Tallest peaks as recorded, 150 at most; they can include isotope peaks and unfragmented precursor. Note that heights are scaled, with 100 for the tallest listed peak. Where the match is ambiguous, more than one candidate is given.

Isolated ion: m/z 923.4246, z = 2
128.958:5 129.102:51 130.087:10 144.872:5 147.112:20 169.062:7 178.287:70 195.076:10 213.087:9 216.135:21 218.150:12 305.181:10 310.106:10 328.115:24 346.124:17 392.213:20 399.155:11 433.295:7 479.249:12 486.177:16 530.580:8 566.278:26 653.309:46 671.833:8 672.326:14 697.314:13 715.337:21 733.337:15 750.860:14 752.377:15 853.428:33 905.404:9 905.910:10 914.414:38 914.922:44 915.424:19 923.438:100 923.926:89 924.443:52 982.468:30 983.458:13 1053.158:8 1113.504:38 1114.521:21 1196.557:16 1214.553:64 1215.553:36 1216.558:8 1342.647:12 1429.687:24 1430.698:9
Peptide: ETDASKTMETVSSSSSAK
Posterior probability: 0.99
PTMs: none
Molecular formula: C72H124N20O34S
Monoisotopic mass: 1844.8310 Da
Error: +2.0 ppm
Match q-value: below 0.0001
Neutral mass: 1844.835 Da
Identified fragments:
ion	m/z
y1-H2O	129.102
y1-NH3	130.087
y1	147.112
b2-H2O	213.087
int. SK	216.135
y2	218.150
y3	305.181
b3-H2O	328.115
b3	346.124
y4	392.213
b4-H2O	399.155
y5	479.249
b5-H2O	486.177
y6	566.278
y7	653.309
y13^2	671.833
y14^2	715.337
b7	733.337
y15^2	750.860
y8	752.377
y9	853.428
precursor-H2O^2	914.414
precursor-H2O^2+i	914.922
precursor-H2O^2+2i	915.424
y10	982.468
y11	1113.504
y12-H2O	1196.557
y12	1214.553
y12+i	1215.553
y12+2i	1216.558
y13	1342.647
y14	1429.687
y14+i	1430.698

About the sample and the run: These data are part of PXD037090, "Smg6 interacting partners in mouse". Material from Mus musculus was analysed. The sample: material: chromatoid body from testis; genotype: control (Smg6 floxed, Ngn3-Cre negative); extract: DDX4 immunoprecipitation (chromatoid body isolation). Protease: trypsin. Instrument: LTQ Orbitrap Elite, HCD.